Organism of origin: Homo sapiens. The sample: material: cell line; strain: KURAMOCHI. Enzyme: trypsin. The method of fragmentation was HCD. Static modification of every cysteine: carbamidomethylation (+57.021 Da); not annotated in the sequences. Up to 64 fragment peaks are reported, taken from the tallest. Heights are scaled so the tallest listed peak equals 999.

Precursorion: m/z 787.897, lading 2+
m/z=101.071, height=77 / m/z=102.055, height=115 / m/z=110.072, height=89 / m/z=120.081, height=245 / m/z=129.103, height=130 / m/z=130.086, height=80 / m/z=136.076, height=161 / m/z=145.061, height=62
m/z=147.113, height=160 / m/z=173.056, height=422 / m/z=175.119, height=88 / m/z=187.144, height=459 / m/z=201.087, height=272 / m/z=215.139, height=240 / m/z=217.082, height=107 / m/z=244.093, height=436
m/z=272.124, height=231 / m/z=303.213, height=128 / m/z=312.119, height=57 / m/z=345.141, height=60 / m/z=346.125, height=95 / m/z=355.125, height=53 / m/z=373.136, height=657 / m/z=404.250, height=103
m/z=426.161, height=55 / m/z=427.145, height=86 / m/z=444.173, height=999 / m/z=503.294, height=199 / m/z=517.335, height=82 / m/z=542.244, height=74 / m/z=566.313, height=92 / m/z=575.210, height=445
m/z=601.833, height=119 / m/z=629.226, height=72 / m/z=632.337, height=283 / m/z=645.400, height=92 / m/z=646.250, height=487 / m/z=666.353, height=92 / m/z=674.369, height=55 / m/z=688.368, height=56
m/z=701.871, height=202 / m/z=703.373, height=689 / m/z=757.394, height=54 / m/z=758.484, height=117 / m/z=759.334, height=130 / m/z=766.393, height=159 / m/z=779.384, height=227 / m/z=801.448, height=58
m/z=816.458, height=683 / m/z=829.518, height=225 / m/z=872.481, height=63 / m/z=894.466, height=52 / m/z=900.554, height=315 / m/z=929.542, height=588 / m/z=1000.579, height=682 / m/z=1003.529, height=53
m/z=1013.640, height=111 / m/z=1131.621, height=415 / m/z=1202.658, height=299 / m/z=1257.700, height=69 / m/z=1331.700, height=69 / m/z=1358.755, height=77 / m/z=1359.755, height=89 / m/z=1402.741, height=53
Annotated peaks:
147.113: y1
303.213: y2
503.294: y4
632.337: y5
703.373: y6
816.458: y7
929.542: y8
1000.579: y9
1131.621: y10
566.313: y10^2+
1202.658: y11
601.833: y11^2+
1331.700: y12
666.353: y12^2+
1402.741: y13
701.871: y13^2+
173.056: b1
244.093: b2
373.136: b3
444.173: b4
575.210: b5
646.250: b6
759.334: b7
129.103: y1-18
130.086: y1-17
355.125: b3-18
426.161: b4-18
145.061: a1
345.141: a3
779.384: precursor-17^2+
201.087: internal-AE
272.124: internal-AEA
102.055: imm(E)
Rank 1: [Carbamyl]-EAEAMALLAEAERK, 99%
Chemical formula: C65H111N19O24S; Theoretical neutral mass: 1573.7770 Da; Intensity explained: 72%; Bond coverage: 12 of 13; From protein: Alpha-soluble NSF attachment protein (NAPA, P54920); Location: 7-20; Precursor neutral mass: 1573.779 Da